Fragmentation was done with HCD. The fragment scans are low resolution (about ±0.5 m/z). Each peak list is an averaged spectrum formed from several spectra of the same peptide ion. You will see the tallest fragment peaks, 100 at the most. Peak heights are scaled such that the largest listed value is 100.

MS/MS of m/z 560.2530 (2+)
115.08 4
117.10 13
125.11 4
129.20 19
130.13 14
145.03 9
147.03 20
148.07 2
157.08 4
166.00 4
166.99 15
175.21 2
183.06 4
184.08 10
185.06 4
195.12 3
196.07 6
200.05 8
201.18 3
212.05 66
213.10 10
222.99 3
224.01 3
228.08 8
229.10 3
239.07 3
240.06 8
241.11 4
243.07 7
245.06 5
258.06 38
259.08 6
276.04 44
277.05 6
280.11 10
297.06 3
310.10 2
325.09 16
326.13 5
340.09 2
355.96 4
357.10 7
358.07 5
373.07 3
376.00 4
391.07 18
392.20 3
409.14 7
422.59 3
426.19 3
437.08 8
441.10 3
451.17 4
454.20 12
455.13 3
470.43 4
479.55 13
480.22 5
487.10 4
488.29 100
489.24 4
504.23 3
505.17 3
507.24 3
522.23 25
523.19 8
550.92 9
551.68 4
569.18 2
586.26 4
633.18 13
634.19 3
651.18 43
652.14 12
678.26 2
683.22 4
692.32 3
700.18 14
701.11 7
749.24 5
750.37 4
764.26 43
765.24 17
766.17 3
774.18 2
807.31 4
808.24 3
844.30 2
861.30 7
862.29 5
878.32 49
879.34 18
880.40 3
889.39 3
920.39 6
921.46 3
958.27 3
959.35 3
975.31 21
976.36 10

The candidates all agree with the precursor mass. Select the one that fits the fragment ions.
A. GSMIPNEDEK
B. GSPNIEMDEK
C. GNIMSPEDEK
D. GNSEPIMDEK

The peptide is GSPNIEMDEK (B). Matched b and y ions stand at 9 for A, 13 for B, 4 for C and 7 for D.

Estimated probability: 99%
Fragment annotation: 117.10 (a2+), 145.03 (b2+), 147.03 (y1+), 224.01 (b3-H2O+), 258.06 (y2-H2O+), 276.04 (y2+), 373.07 (y3-H2O+), 391.07 (y3+), 392.20 (y3+ isotope), 451.17 (b5-H2O+), 488.29 (y8++), 522.23 (y4+), 523.19 (y4+ isotope), 633.18 (y5-H2O+), 651.18 (y5+), 652.14 (y5+ isotope), 764.26 (y6+), 765.24 (y6+ isotope), 844.30 (b8+), 861.30 (y7-NH3+), 878.32 (y7+), 879.34 (y7+ isotope), 975.31 (y8+), 976.36 (y8+ isotope)